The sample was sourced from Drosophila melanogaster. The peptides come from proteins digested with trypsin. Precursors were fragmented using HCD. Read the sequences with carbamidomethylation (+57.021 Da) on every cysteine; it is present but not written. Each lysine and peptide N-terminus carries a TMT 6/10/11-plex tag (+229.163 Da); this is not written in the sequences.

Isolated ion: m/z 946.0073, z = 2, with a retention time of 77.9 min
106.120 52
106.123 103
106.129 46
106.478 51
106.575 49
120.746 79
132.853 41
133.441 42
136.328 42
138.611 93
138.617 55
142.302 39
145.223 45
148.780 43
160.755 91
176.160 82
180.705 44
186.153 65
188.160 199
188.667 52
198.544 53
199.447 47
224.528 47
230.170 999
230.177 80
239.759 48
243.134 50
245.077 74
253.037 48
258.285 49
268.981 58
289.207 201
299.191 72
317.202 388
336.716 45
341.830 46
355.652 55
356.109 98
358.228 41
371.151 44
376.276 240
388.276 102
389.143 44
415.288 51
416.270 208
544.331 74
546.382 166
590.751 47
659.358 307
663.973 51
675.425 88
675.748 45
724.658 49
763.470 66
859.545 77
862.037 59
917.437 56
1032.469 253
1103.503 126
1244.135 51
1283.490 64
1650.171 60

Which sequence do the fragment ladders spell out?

The precursor sits at m/z 946.0073 with charge 2+, so the neutral mass is 1890.000 Da.

y ions read from the C-terminal end; the starting point is water plus a proton (19.018):
y1 376.276: +357.258 = K(+229.16)
y3 546.382: +170.106 = a gap (could be A + V, or G + L/I, in either order)
y4 675.425: +129.043 = E
y6 859.545: +184.120 = a gap (could be A + L/I, in either order)
End of the y ladder to MH+: 1031.46 = an unresolved gap

b ladder, starting at 1.007 for a proton, read from the N-terminus:
b1 317.202: +316.195 = S with the terminal +229.16
b2 416.270: +99.068 = V
b3 544.331: +128.061 = Q
b4 659.358: +115.027 = D
b6 917.437: +258.079 = a gap consistent with E + E
b7 1032.469: +115.032 = D
b8 1103.503: +71.034 = A

Between the cleavages of b 1103.503 and y 675.425, by the precursor mass: 113.09 = L/I

Sequence with mass gaps: SVQD{258.079}DALE{170.106}K. Mass does not tell L from I, so L stands for either.

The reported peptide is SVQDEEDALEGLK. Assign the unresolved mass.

- EE: calculated 258.085, observed 258.079
- GL: calculated 170.106, observed 170.106
Calculated mass 1889.999 Da; observed 1890.000 Da.

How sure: near certain
Explained peaks: intact tag (230.170); a1 (289.207); b1 (317.202); y1 (376.276); a2 (388.276); b2 (416.270); b3 (544.331); y3 (546.382); b4 (659.358); y4 (675.425); y6 (859.545); b6 (917.437); b7 (1032.469); b8 (1103.503)